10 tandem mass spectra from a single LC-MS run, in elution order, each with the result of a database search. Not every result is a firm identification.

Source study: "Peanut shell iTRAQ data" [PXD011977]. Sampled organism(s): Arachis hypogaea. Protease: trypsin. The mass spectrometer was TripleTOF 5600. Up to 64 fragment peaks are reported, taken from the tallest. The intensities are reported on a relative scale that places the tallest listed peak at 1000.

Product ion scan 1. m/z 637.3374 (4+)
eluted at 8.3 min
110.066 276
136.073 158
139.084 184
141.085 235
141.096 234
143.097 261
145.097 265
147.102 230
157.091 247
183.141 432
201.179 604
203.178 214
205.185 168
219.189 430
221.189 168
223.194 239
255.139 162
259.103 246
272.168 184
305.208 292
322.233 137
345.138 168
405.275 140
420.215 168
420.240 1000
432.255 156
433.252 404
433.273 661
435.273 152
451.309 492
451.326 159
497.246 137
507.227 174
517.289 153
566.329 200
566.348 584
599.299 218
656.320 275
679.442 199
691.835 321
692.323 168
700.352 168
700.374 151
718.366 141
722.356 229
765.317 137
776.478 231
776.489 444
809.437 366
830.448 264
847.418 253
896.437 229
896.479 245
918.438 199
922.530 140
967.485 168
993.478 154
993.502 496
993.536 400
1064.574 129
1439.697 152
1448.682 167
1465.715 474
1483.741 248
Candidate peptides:
  [iTRAQ8plex]-QPADGGHTENATVTSPIDK[iTRAQ8plex] (0.99)
Molecular formula: C94[13C]14H176N30[15N]2O38
Calculated mass: 2545.3234 Da
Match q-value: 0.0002
Observed mass: 2545.320 Da
Peak labels:
433.273,b(1)
566.348,y(2)
1465.715,b(12)-H2O
691.835,b(11)²⁺
656.320,b(10)²⁺
776.478,y(4)
599.299,b(9)²⁺
679.442,y(3)
967.485,b(7)
451.326,y(1)
432.255,y(5)²⁺
405.275,a(1)

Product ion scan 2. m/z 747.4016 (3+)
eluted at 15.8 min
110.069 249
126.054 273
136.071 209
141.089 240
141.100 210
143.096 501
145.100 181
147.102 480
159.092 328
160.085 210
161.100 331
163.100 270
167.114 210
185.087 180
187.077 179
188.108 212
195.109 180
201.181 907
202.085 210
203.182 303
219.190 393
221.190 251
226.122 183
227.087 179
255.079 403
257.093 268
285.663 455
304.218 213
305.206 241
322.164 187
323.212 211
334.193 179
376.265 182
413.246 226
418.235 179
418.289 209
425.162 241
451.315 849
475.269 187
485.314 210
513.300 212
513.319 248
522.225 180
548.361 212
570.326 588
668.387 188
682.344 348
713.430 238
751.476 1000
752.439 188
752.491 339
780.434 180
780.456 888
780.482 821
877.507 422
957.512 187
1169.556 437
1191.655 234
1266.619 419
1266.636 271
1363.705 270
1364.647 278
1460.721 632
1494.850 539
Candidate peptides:
  [iTRAQ8plex]-AHGPLPPPPDDEFDK[iTRAQ8plex] (0.99)
Molecular formula: C88[13C]14H154N24[15N]2O30
Calculated mass: 2239.1735 Da
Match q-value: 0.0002
Observed mass: 2239.183 Da
Peak labels:
780.456,b(5)
451.315,y(1)
1460.721,y(10)
570.326,b(3)
285.663,b(3)²⁺
1169.556,y(7)
877.507,b(6)
1266.619,y(8)
682.344,y(9)²⁺
110.069,immonium H
425.162,internal PPDD
513.300,b(2)
485.314,a(2)
334.193,b(4)²⁺

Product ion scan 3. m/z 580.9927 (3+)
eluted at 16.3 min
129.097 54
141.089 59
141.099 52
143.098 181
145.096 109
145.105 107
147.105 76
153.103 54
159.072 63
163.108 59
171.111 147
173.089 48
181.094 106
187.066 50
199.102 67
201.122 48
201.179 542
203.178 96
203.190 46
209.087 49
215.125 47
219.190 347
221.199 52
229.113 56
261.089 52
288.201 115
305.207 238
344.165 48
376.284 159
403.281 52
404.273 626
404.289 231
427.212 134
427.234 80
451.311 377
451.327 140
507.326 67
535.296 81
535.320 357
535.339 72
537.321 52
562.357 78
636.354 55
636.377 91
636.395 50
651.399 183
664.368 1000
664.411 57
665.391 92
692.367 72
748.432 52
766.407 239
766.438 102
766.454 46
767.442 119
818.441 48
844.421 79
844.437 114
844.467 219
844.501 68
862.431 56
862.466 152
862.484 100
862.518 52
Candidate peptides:
  [iTRAQ8plex]-VMEPTIDAEK[iTRAQ8plex] (0.99)
Molecular formula: C62[13C]14H129N17[15N]2O24S
Calculated mass: 1739.9589 Da
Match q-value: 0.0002
Observed mass: 1739.956 Da
Peak labels:
664.368,b(3)
451.311,y(1)
535.320,b(2)
844.467,b(5)-H2O
651.399,y(3)
376.284,a(1)
862.466,b(5)
766.438,y(4)
862.484,y(5)-NH3
636.377,a(3)
562.357,y(2)-H2O
507.326,a(2)

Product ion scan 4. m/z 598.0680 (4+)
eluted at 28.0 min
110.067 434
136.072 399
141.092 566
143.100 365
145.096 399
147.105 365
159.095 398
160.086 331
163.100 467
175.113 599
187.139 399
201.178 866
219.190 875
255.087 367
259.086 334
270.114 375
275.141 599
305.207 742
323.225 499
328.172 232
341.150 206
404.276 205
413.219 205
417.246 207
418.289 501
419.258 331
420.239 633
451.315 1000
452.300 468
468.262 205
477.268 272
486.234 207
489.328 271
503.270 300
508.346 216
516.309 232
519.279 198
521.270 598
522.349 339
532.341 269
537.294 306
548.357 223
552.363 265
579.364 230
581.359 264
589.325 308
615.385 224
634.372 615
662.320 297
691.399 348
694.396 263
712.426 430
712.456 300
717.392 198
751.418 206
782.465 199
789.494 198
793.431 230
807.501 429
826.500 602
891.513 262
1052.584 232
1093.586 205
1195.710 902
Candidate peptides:
  [iTRAQ8plex]-DTITGETLSDPENPVVLER (0.90)
Molecular formula: C95[13C]7H169N26[15N]O38
Calculated mass: 2388.2327 Da
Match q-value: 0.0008
Observed mass: 2388.243 Da
Peak labels:
420.239,b(1)
634.372,b(3)
712.426,y(6)
503.270,b(2)-H2O
1052.584,y(9)
516.309,y(4)
615.385,y(5)
417.246,y(3)

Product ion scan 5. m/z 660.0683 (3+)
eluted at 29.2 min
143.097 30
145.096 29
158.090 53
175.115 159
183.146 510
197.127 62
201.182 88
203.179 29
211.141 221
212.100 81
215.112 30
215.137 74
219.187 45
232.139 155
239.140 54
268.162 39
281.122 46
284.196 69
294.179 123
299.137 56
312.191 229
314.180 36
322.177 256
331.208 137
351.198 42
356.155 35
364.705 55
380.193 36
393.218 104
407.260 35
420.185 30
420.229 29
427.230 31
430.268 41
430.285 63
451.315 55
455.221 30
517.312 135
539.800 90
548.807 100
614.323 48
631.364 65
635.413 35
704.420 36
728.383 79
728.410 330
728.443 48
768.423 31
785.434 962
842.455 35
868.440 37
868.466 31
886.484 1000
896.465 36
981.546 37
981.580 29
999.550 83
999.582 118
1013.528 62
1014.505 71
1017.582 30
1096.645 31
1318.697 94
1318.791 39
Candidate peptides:
  [iTRAQ8plex]-SIQALAEAGVVPSK[iTRAQ8plex] (0.60)
  [iTRAQ8plex]-ELGQK[iTRAQ8plex]LNEIIGR (0.05)
Different peptides fit this precursor.
Observed mass: 1977.183 Da
Peak labels, taking the likeliest candidate:
999.582,b(7)-H2O
451.315,y(1)
704.420,b(4)
635.413,y(3)
1017.582,b(7)

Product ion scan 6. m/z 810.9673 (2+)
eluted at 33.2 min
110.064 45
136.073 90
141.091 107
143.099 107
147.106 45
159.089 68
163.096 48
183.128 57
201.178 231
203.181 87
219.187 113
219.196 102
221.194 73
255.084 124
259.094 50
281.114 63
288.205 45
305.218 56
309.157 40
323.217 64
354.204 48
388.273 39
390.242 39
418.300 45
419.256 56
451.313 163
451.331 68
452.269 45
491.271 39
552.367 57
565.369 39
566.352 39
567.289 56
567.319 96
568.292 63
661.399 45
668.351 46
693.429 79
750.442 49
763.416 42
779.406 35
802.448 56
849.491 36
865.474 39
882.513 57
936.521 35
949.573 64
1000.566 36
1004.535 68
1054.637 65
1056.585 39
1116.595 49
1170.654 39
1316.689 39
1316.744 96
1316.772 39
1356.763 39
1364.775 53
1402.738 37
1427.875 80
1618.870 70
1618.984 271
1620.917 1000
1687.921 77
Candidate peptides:
  [iTRAQ8plex]-FDTLFQNK[iTRAQ8plex] (0.90)
Molecular formula: C61[13C]14H117N17[15N]2O20
Calculated mass: 1619.9133 Da
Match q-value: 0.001
Observed mass: 1619.920 Da
Peak labels:
451.313,y(1)
567.319,b(2)
693.429,y(3)
1054.637,y(6)
305.218,tag ion
802.448,p-NH3²⁺
668.351,b(3)
565.369,y(2)
1056.585,b(6)

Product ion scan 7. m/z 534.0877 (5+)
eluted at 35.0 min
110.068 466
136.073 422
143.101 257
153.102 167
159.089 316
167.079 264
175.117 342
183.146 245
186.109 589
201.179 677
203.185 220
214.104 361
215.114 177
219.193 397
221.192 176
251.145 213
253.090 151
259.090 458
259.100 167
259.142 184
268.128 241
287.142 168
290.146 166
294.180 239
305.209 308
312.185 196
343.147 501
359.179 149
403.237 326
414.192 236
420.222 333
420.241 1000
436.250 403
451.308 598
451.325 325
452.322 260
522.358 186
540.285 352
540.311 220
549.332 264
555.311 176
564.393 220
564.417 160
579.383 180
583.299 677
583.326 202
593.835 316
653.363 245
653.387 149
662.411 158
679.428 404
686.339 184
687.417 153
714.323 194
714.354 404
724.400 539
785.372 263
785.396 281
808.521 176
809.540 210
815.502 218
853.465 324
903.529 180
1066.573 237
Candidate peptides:
  [iTRAQ8plex]-DYMAPSTPITVPWSHDLK[iTRAQ8plex] (0.99)
Molecular formula: C108[13C]14H188N28[15N]2O34S
Calculated mass: 2665.4035 Da
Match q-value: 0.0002
Observed mass: 2665.402 Da
Peak labels:
420.241,b(1)
583.299,b(2)
136.073,immonium Y
679.428,y(3)
714.354,b(3)
451.325,y(1)
159.089,immonium W
593.835,y(7)²⁺
785.372,b(4)
564.393,y(2)
686.339,a(3)
903.529,y(5)
555.311,a(2)
662.411,y(3)-NH3

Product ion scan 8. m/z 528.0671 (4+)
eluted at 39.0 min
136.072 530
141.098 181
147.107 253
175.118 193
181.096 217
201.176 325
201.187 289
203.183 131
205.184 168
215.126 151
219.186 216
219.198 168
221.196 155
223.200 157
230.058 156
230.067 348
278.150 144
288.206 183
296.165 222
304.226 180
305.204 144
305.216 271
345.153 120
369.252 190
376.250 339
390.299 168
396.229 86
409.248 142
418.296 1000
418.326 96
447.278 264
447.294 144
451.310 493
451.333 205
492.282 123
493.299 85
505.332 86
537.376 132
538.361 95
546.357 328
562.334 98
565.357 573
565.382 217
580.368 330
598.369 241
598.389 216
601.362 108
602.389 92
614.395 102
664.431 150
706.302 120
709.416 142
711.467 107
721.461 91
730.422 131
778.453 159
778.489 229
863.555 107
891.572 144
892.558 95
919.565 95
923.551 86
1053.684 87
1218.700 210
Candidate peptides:
  [iTRAQ8plex]-IFVGGLPPTLTEEK[iTRAQ8plex] (0.99)
Molecular formula: C84[13C]14H161N21[15N]2O27
Calculated mass: 2108.2343 Da
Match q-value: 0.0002
Observed mass: 2108.239 Da
Peak labels:
418.296,b(1)
565.357,b(2)
451.310,y(1)
580.368,y(2)
305.216,tag ion
778.489,b(5)
296.165,internal PPT
1218.700,y(8)
390.299,a(1)
664.431,b(3)
278.150,internal PPT-H2O
891.572,b(6)
409.248,internal LPPT
709.416,y(3)
537.376,a(2)
721.461,b(4)
923.551,y(5)

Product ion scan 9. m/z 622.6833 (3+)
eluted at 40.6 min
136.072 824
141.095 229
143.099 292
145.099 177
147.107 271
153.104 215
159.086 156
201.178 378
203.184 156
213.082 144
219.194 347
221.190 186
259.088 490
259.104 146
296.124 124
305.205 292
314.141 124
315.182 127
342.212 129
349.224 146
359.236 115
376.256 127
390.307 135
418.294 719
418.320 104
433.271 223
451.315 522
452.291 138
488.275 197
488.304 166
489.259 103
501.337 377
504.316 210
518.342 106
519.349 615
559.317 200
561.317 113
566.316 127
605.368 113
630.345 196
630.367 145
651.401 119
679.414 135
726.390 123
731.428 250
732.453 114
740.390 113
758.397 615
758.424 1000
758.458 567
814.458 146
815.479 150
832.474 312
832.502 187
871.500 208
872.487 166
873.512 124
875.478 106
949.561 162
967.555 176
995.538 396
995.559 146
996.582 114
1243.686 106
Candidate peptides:
  [iTRAQ8plex]-LTPDTYIGAAAELAR (0.99)
Molecular formula: C76[13C]7H136N21[15N]O26
Calculated mass: 1865.0201 Da
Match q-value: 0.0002
Observed mass: 1865.028 Da
Peak labels:
758.424,y(8)
418.294,b(1)
519.349,b(2)
995.538,b(6)
501.337,b(2)-H2O
832.474,b(5)
731.428,b(4)
871.500,y(9)
559.317,y(5)
488.275,y(4)
814.458,b(5)-H2O
630.367,y(6)
390.307,a(1)
342.212,y(3)-NH3
359.236,y(3)
740.390,y(8)-H2O

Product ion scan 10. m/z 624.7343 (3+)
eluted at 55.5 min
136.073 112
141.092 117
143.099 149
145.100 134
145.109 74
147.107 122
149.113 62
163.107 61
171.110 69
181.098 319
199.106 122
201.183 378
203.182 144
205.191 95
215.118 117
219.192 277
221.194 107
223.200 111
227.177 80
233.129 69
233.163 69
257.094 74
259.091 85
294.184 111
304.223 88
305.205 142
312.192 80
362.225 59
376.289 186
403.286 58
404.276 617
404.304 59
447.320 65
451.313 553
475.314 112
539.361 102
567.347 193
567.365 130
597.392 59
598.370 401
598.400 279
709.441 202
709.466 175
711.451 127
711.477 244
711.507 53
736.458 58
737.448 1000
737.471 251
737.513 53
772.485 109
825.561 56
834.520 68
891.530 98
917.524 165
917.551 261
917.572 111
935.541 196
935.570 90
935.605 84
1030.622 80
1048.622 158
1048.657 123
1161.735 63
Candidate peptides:
  [iTRAQ8plex]-VYGLPTLILFK[iTRAQ8plex] (0.98)
Molecular formula: C78[13C]14H150N18[15N]2O20
Calculated mass: 1871.1746 Da
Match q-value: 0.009
Observed mass: 1871.181 Da
Peak labels:
737.448,b(4)
404.276,b(1)
451.313,y(1)
917.551,b(6)-H2O
711.477,y(3)
935.541,b(6)
567.347,b(2)
376.289,a(1)
1048.622,b(7)
136.073,immonium Y
1030.622,b(7)-H2O
312.192,internal LPT
1161.735,b(8)